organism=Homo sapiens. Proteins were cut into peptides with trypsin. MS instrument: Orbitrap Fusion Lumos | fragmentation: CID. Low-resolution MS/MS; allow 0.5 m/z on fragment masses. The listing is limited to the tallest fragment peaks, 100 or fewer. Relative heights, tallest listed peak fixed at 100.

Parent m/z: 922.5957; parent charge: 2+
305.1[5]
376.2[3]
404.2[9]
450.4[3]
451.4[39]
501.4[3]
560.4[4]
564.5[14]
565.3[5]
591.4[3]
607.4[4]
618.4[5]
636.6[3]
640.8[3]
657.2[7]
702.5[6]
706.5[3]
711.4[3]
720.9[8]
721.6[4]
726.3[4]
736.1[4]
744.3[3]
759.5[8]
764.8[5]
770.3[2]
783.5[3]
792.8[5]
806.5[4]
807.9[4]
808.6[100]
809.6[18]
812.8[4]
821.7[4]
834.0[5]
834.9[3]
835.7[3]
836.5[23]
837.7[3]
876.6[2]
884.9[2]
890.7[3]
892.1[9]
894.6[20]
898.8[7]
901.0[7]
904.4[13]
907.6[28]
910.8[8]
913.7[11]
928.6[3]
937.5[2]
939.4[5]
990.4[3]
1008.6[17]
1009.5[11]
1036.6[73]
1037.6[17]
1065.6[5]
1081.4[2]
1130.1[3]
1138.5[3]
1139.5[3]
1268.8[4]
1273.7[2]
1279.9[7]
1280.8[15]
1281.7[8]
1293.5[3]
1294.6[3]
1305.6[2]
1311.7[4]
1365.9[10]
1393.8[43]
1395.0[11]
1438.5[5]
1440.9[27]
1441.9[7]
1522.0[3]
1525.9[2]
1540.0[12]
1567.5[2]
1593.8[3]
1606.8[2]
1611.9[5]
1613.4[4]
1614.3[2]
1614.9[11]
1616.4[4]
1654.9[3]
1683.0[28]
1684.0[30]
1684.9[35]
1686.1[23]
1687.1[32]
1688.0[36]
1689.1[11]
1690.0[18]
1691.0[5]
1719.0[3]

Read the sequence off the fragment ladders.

The precursor sits at m/z 922.5957 with charge 2+, so the neutral mass is 1843.177 Da.

The y series goes from the C-terminus, and its starting value is water plus a proton (19.018):
y1 451.4: +432.4 = K(+304.21)
y2 564.5: +113.1 = L/I
y3 711.4: +146.9 = F
y4 808.6: +97.2 = P
y5 937.5: +128.9 = E
y6 1008.6: +71.1 = A
y7 1440.9: +432.3 = K(+304.21)
Interval from the last y ion to the full peptide (MH+): 403.3 = V with the terminal +304.21

b series, read from the N-terminus, beginning at a proton (1.007):
b1 404.2: +403.2 = V with the terminal +304.21
b2 836.5: +432.3 = K(+304.21)
b3 907.6: +71.1 = A
b4 1036.6: +129.0 = E
b6 1280.8: +244.2 = a gap consistent with D + E, or F + P, or L/I + M, or M(+15.99) + P
b7 1393.8: +113.0 = L/I
What remains between the final b ion and the whole peptide (MH+, less water)? 432.4 = K(+304.21)

The match is [TMTpro]-VK[TMTpro]AEPFIK[TMTpro] (calculated mass 1843.175 Da). These steps cannot tell L from I.

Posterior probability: 99%
Interpreted peaks: [(808.6, "y4"), (1036.6, "b4"), (1393.8, "b7"), (451.4, "y1"), (907.6, "b3"), (1440.9, "y7"), (836.5, "b2"), (809.6, "y4 isotope"), (1008.6, "y6"), (1037.6, "b4 isotope"), (1280.8, "b6"), (564.5, "y2"), (1009.5, "y6 isotope"), (913.7, "p-H2O++"), (1365.9, "a7"), (404.2, "b1"), (1281.7, "b6 isotope"), (720.9, "y7++"), (1441.9, "y7 isotope"), (565.3, "y2 isotope"), (711.4, "y3"), (376.2, "a1"), (890.7, "b3-NH3"), (937.5, "y5")]